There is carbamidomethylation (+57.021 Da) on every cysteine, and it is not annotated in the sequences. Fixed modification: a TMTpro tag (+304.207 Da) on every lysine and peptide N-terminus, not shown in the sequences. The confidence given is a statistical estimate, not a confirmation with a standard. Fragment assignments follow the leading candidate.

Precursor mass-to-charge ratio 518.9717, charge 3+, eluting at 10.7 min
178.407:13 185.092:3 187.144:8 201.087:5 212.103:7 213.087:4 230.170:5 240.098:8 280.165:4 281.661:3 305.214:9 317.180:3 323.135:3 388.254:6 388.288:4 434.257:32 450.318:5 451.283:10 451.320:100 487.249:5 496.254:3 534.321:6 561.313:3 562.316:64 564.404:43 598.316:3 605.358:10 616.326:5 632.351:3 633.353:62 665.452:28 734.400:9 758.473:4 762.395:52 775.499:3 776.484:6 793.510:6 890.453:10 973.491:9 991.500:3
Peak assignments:
* 451.320 = y1
* 562.316 = b2
* 633.353 = b3
* 762.395 = b4
* 564.404 = y2
* 434.257 = b1
* 665.452 = y3
* 890.453 = b5
* 605.358 = a3
* 305.214 = intact tag
* 734.400 = a4
* 973.491 = b6-H2O
* 776.484 = y4-NH3
* 793.510 = y4
* 534.321 = a2
* 388.254 = y4-H2O 2+
* 201.087 = int(AE)
* 616.326 = b3-NH3
* 775.499 = y4-H2O
* 991.500 = b6
Possible identities:
1) EQAEQTLK	almost certain, 99%
Mods: only the fixed ones | Formula: C55[13C]14H117N13[15N]4O22 | Theoretical neutral mass: 1553.8910 Da | Mass error: +1.4 ppm | Share of listed intensity explained: 82% | Bond coverage: 7 of 7 | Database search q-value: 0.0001 | Precursor neutral mass: 1553.893 Da | Residues the ladder does not order: none

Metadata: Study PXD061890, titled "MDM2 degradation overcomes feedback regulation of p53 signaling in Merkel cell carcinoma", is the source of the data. In terms of species, the sample is from Homo sapiens. Proteolytic enzyme: trypsin. Setup: Orbitrap Fusion Lumos, HCD.